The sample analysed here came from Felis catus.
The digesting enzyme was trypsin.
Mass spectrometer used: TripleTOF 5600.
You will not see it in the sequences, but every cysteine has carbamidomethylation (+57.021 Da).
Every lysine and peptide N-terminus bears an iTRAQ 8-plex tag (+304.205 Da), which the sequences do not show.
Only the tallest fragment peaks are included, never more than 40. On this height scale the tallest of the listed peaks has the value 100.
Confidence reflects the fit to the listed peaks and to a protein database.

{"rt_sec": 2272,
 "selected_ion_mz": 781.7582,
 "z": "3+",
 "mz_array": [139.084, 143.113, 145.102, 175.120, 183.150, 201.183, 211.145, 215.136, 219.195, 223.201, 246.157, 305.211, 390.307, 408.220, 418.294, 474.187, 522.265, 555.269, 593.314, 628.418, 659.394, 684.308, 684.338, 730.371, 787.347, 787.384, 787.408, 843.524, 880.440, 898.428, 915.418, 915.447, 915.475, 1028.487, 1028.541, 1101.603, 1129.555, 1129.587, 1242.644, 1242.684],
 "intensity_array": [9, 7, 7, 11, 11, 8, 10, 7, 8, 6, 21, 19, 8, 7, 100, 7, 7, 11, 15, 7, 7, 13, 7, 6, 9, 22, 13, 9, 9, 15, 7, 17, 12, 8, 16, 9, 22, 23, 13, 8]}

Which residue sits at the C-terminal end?
Residue: arginine (R).

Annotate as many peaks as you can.
175.12: y1 | 246.16: y2 | 522.27: y4 | 593.31: y5 | 730.37: y6 | 787.38: y7 | 915.45: y8 | 1028.54: y9 | 1129.59: y10 | 1242.64: y11 | 418.29: b1 | 843.52: b5 | 1101.60: b7 | 898.43: y8-NH3 | 390.31: a1 | 183.15: internal PL-CO | 211.15: internal PL | 474.19: internal SQEE

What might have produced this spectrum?
IPLSQEEITLQGHAFEAR 99%

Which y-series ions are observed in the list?
y1, y2, y4, y5, y6, y7, y8, y9, y10 and y11.

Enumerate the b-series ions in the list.
b1, b5 and b7.

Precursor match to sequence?
A theoretical m/z of 781.7585 puts the error at -0.4 ppm.

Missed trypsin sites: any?
No, none.